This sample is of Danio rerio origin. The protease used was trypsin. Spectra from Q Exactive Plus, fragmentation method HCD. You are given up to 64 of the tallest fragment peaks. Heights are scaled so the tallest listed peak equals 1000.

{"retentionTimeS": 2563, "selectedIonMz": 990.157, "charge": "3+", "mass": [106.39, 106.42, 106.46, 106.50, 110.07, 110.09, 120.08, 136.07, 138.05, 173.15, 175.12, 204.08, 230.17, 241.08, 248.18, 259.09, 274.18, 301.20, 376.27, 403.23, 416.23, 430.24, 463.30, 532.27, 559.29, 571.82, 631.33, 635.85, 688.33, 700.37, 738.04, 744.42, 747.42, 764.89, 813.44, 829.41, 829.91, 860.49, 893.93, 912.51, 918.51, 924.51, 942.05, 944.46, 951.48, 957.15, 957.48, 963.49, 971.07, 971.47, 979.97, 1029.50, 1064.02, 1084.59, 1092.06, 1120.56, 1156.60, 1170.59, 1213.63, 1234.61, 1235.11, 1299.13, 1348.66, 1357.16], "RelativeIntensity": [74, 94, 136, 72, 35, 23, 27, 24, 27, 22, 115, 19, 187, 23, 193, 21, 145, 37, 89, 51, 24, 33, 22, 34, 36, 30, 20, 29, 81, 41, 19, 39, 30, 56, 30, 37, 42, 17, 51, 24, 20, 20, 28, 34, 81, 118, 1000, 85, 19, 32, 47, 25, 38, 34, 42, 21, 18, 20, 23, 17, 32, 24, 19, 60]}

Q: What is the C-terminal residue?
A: R, arginine.

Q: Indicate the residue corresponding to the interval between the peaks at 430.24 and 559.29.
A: The gap is 129.05, which matches glutamate (E), residue mass 129.04.

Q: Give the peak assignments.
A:
175.12 → y1
274.18 → y2
403.23 → y3
532.27 → y4
631.33 → y5
744.42 → y6
301.20 → b1
430.24 → b2
559.29 → b3
688.33 → b4
571.82 → b6++
635.85 → b7++
700.37 → b8++
764.89 → b9++
829.41 → b10++
893.93 → b11++
944.46 → b12++
979.97 → b13++
1029.50 → b14++
813.44 → y7-H3PO4
912.51 → y8-H3PO4
1084.59 → y10-H3PO4
1213.63 → y11-H3PO4
1092.06 → y17-H3PO4++
971.47 → b13-NH3++
1064.02 → b15-H3PO4++
1120.56 → b16-H3PO4++
1234.61 → b18-H3PO4++
1299.13 → b19-H3PO4++
1348.66 → b20-H3PO4++
957.48 → precursor-H3PO4+++
241.08 → int. EE-H2O
259.09 → int. EE
230.17 → whole tag
829.91 → b10++ 13C
1235.11 → b18-H3PO4++ 13C

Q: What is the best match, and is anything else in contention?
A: (+229.16)-AEEEPK(+229.16)QEEEETAVS(+79.97)LVEEVR - near certain, 99%